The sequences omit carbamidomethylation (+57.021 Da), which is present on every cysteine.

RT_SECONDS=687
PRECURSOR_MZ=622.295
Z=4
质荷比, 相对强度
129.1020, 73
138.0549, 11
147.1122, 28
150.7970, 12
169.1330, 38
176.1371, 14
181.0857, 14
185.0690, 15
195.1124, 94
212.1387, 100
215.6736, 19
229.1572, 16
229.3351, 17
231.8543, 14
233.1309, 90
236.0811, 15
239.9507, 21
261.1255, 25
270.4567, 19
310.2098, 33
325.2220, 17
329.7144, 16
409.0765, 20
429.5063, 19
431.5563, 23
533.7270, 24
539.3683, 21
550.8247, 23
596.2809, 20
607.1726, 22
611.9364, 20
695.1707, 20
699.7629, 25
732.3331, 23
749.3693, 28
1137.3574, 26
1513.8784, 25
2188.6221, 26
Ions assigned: no assignments
Putative peptide: unassigned
Observed mass: 2485.151 Da

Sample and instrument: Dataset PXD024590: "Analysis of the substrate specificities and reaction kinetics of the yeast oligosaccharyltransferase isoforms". Species sampled: Saccharomyces cerevisiae. Experimental condition: strain: BY4742 derivative; material: purified oligosaccharyltransferase complex; genotype: OST3 complex only (ost6 deletion, OST3 overexpression, OST4-1D4 tag); extract: tryptic peptides, EndoH deglycosylated. The digestion used trypsin. Note that the data were acquired on Q Exactive with HCD fragmentation.